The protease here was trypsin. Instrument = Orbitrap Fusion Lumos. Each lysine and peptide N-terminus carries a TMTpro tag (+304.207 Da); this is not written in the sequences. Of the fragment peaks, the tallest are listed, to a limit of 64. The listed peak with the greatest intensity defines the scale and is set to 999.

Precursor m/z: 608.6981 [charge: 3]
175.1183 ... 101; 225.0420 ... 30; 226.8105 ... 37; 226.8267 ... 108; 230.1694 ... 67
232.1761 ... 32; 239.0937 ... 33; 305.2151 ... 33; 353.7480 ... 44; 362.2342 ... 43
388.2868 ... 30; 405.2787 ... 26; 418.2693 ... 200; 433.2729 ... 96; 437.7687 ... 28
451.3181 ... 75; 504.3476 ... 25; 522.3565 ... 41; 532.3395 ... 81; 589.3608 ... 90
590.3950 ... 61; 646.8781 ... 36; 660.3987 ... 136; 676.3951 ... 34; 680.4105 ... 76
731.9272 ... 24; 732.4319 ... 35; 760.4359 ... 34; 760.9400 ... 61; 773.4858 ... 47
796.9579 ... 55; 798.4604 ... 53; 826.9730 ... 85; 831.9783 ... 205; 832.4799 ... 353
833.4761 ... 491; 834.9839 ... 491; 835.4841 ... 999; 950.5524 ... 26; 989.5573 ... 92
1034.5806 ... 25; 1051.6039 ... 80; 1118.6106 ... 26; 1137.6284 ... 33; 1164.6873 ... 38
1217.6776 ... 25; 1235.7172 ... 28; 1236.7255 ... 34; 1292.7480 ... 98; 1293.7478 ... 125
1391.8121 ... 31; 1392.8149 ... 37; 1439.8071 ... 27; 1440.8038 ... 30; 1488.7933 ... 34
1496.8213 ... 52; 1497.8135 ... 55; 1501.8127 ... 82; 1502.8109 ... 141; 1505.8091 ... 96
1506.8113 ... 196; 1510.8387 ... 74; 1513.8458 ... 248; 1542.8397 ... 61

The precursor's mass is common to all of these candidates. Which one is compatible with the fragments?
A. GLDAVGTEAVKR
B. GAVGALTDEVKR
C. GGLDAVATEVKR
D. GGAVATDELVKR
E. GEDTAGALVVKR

Final answer: B, GAVGALTDEVKR.

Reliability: firm, 99%
Labelled peaks: 175.1183 y1, 353.7480 y3(2+), 418.2693 y4(2+), 950.5524 y5, 1051.6039 y6, 1164.6873 y7, 1235.7172 y8, 1292.7480 y9, 646.8781 y9(2+), 1391.8121 y10, 731.9272 y11(2+), 362.2342 b1, 433.2729 b2, 532.3395 b3, 589.3608 b4, 660.3987 b5, 773.4858 b6, 989.5573 b8, 1118.6106 b9, 1217.6776 b10, 590.3950 y2-NH3, 1034.5806 y6-NH3, 405.2787 a2, 504.3476 a3, 305.2151 tag ion, 732.4319 y11(2+) M+1, 1236.7255 y8 M+1, 1293.7478 y9 M+1, 1392.8149 y10 M+1